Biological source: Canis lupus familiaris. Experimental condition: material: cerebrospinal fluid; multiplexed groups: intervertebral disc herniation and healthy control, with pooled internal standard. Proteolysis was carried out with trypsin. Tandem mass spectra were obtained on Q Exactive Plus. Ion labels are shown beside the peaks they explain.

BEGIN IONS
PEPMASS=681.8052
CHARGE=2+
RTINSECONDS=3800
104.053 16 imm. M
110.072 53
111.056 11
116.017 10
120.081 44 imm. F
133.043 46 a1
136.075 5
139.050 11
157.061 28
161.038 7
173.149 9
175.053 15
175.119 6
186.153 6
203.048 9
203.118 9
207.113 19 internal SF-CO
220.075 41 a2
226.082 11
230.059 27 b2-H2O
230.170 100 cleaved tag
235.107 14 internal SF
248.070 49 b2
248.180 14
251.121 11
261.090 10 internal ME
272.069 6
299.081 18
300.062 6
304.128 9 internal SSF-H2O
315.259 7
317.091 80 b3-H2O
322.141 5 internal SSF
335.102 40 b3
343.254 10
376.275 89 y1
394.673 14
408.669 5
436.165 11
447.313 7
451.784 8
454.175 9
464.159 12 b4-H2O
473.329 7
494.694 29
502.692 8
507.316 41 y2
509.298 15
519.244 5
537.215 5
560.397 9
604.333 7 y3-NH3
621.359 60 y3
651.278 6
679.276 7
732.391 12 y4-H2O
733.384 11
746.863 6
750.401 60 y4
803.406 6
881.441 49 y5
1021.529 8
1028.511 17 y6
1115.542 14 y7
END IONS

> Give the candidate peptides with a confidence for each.
C[Carbamidomethyl]SSFMENMK[TMT6plex] [99%]

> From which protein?
Serotransferrin (INHCA, A0A8C0TKF4), residues 90 to 98; number of other genes with the same peptide: 1.

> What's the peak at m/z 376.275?
m/z 376.275 represents y1, namely the last residue (K), charge 1+.